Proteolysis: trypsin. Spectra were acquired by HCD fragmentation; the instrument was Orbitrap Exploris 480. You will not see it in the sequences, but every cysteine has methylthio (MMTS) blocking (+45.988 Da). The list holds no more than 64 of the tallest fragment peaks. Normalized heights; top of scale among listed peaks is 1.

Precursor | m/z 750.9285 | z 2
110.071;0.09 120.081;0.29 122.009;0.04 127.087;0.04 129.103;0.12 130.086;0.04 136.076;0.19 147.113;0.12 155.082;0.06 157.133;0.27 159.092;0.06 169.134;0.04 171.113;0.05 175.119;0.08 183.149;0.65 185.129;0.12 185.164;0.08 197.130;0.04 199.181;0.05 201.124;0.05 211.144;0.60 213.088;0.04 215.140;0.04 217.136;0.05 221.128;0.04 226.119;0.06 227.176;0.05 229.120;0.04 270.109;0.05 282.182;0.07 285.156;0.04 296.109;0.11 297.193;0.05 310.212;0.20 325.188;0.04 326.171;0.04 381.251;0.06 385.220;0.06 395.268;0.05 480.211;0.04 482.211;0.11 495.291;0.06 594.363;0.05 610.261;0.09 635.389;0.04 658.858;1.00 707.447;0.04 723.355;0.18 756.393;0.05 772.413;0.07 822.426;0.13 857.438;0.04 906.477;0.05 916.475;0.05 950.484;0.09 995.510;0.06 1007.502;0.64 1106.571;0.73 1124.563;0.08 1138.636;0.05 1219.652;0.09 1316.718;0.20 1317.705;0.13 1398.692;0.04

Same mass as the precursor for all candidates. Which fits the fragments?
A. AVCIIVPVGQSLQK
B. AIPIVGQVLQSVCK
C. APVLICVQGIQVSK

B = AIPIVGQVLQSVCK.

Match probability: 90%
Interpreted peaks:
658.858  y12(2+)
1106.571  y10
183.149  internal IP-CO
1007.502  y9
211.144  internal IP
157.133  a2
310.212  internal PIV
1316.718  y12
723.355  y6
822.426  y7
147.113  y1
129.103  y1-H2O
185.129  b2
296.109  y2
482.211  y4
1219.652  y11
950.484  y8
282.182  b3
495.291  internal PIVGQ
395.268  b4
594.363  internal PIVGQV
285.156  internal VGQ
130.086  y1-NH3